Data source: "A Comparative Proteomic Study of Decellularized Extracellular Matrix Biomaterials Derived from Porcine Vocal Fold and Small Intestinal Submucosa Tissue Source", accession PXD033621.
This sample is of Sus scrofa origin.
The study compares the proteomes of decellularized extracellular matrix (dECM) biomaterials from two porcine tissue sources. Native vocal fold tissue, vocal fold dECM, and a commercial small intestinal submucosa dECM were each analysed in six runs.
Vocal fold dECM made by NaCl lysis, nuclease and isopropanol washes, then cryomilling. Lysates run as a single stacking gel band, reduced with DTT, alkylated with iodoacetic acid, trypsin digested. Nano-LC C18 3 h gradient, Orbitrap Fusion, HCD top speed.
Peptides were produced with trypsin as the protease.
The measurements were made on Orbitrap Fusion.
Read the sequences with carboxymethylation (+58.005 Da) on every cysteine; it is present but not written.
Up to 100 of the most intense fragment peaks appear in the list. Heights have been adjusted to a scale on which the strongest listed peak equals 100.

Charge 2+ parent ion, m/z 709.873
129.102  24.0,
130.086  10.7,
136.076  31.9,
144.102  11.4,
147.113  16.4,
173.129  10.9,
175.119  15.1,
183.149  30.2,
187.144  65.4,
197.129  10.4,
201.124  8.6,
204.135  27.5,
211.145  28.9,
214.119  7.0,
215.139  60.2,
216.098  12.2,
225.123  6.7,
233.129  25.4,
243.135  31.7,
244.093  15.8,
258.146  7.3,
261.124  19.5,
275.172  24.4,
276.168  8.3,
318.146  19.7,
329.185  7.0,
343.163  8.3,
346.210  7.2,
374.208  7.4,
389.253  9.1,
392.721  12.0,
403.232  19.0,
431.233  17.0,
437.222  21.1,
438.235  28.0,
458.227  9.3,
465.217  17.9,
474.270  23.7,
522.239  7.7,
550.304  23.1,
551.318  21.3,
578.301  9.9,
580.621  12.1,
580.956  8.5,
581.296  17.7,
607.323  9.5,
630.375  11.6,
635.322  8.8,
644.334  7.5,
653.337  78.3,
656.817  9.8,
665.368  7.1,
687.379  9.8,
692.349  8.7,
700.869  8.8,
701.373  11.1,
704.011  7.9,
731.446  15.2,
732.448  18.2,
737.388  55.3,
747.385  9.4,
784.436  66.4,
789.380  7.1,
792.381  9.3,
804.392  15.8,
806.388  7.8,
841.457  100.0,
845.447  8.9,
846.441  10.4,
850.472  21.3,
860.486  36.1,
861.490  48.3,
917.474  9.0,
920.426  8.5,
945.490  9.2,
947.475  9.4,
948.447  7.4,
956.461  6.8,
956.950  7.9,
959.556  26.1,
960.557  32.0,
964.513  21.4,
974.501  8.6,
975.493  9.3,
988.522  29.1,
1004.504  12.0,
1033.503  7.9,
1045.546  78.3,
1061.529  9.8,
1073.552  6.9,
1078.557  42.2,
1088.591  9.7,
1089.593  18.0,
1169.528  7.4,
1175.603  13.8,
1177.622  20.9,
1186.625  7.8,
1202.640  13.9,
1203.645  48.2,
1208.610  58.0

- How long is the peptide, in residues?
  Its length is 16 residues.

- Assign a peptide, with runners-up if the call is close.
  LPYGFGPGGVAGAAGK 0.99

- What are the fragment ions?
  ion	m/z
y1	147.113
y2	204.135
y3	275.172
y4	346.210
y5	403.232
y6	474.270
y9	687.379
y10	784.436
y10++	392.721
y11	841.457
y12	988.522
y13	1045.546
y14	1208.610
y15++	653.337
b2	211.145
b3	374.208
b4	431.233
b5	578.301
b6	635.322
b10	945.490
b12	1073.552
y1-H2O	129.102
y1-NH3	130.086
y3-NH3	258.146
y4-NH3	329.185
a2	183.149
a5	550.304
a6	607.323
precursor-H2O++	700.869
precursor-NH3++	701.373
GGV internal	214.119
PYG internal	318.146
PYGF internal	465.217
PYGFG internal	522.239
immonium Y	136.076
Likely also present: TINEVETQILTR, charge 2, m/z 708.89; its peaks: y1 175.119, b2 215.139, y2 276.168, y3 389.253, b4 458.227, y6 731.446, y7 860.486, y8 959.556, y10 1202.640